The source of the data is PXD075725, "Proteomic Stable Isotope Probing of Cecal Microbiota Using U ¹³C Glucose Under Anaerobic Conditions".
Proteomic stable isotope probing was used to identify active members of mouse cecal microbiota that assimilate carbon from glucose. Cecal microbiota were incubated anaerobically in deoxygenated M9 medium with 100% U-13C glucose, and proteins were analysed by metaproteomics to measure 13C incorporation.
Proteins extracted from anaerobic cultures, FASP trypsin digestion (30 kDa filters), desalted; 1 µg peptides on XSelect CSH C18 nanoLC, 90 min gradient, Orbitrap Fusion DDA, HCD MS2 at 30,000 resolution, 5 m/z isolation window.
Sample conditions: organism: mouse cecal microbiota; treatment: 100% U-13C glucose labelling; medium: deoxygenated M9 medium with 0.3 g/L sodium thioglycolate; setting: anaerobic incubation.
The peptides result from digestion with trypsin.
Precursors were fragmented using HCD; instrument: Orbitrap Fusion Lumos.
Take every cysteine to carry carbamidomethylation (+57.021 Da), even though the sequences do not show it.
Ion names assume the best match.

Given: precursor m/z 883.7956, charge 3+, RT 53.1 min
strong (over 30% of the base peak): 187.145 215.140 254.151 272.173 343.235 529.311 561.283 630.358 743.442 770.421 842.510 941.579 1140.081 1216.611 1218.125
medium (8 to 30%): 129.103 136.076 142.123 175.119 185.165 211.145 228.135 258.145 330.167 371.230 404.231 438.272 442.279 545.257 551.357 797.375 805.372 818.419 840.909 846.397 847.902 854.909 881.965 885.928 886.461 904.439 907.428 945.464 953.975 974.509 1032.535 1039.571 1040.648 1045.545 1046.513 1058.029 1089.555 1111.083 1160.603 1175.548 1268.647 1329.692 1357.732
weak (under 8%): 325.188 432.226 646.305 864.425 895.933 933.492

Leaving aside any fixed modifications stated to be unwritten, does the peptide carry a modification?
No, none to report.

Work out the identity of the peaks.
- 175.119: y1 +R
- 272.173: y2 +P
- 442.279: y4 +GI
- 529.311: y5 +S
- 630.358: y6 +T
- 743.442: y7 +I
- 842.510: y8 +V
- 941.579: y9 +V
- 1040.648: y10 +V
- 1357.732: y13 +DSD
- 1032.535: y19²⁺
- 1089.555: y20²⁺ +N
- 1140.081: y21²⁺ +T
- 1218.125: y23²⁺ +GV
- 1268.647: y24²⁺ +T
- 215.140: b2 +IT
- 371.230: b4 +GV
- 805.372: b15²⁺
- 854.909: b16²⁺ +V
- 904.439: b17²⁺ +V
- 953.975: b18²⁺ +V
- 254.151: b3-H2O
- 846.397: b8-NH3
- 895.933: b17-NH3²⁺
- 945.464: b18-NH3²⁺
- 187.145: a2
- 343.235: a4
- 211.145: int IP
- 258.145: int TGV
- 136.076: Y immonium

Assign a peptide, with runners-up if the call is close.
ITGVTNNYEATKDSDVVVITSGIPR (0.99)

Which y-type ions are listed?
y1, y2, y4, y5, y6, y7, y8, y9, y10, y13, y19, y20, y21, y23 and y24.

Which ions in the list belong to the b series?
b2, b4, b15, b16, b17 and b18.

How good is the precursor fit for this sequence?
The mass error is -0.3 ppm, as the calculated m/z is 883.7959.

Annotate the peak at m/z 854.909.
m/z 854.909: b16²⁺, the first 16 residues (ITGVTNNYEATKDSDV), charge 2+.